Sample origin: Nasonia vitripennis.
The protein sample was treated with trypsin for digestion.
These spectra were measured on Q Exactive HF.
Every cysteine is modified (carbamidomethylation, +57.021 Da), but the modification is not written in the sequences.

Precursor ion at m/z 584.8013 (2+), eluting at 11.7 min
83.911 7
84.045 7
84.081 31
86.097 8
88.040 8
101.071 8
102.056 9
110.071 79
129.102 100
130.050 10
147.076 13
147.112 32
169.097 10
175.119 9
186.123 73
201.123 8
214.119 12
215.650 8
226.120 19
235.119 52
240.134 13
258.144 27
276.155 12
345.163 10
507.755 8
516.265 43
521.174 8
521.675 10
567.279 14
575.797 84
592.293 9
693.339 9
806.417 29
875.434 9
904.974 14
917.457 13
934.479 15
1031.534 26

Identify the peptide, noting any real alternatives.
HPQLTTSQEK (99%)

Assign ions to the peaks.
147.112 = y1, 276.155 = y2, 592.293 = y5, 693.339 = y6, 806.417 = y7, 934.479 = y8, 1031.534 = y9, 516.265 = y9^2, 235.119 = b2, 129.102 = y1-H2O, 258.144 = y2-H2O, 917.457 = y8-NH3, 507.755 = y9-NH3^2, 345.163 = b3-H2O, 875.434 = b8-H2O, 575.797 = precursor-H2O^2, 226.120 = int PQ, 84.045 = E-H2O immonium, 84.081 = K-NH3 immonium, 86.097 = L/I immonium, 101.071 = Q immonium, 102.056 = E immonium, 110.071 = H immonium